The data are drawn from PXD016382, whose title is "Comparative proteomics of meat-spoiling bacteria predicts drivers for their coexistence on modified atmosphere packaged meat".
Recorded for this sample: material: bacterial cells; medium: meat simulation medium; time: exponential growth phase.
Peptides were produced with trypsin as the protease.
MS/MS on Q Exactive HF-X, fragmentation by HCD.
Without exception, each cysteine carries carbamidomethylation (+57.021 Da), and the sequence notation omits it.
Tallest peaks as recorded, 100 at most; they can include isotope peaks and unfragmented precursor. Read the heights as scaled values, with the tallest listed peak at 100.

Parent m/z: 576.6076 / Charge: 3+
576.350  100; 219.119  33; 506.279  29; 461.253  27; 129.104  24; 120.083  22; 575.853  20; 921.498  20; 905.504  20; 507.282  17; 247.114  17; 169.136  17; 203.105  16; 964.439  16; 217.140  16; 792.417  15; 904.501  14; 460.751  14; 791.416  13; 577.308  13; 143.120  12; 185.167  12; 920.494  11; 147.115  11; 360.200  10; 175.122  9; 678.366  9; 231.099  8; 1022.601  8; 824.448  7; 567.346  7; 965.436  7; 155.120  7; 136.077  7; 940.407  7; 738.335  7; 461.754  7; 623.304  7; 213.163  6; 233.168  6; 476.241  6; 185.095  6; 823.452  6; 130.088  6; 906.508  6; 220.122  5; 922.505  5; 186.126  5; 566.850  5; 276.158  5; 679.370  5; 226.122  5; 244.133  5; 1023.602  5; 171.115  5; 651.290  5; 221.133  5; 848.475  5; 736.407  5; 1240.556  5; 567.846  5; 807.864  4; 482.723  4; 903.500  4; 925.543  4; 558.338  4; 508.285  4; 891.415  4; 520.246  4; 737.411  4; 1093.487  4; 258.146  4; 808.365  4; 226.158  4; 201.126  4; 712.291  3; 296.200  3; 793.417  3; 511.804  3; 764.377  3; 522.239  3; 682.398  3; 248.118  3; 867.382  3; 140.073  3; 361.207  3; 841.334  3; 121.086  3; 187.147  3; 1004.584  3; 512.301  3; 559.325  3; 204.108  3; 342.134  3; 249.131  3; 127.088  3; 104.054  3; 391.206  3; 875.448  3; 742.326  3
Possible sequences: {"IMDKFEPEDFAEEK": "almost certain, 99%"}
Chemical formula: C77H114N16O27S; Calculated monoisotopic mass: 1726.7760 Da; Mass error: +14.4 ppm; Matched intensity: 22%; Backbone bonds with an ion: 11 of 13; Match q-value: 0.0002; Observed mass: 1726.801 Da
Peaks accounted for: [(129.104, "y1-H2O+"), (120.083, "immonium F"), (203.105, "y3++"), (964.439, "y8+"), (217.140, "a2+"), (147.115, "y1+"), (965.436, "y8+ 13C"), (738.335, "y6+"), (623.304, "y5+"), (476.241, "y4+"), (130.088, "y1-NH3+"), (276.158, "y2+"), (1240.556, "y10+"), (807.864, "y13++"), (482.723, "y8++"), (520.246, "internal DKFE"), (1093.487, "y9+"), (258.146, "y2-H2O+"), (808.365, "y13++ 13C"), (764.377, "b6+"), (867.382, "y7+"), (121.086, "immonium F 13C"), (342.134, "internal PED"), (104.054, "immonium M"), (391.206, "internal DKF")]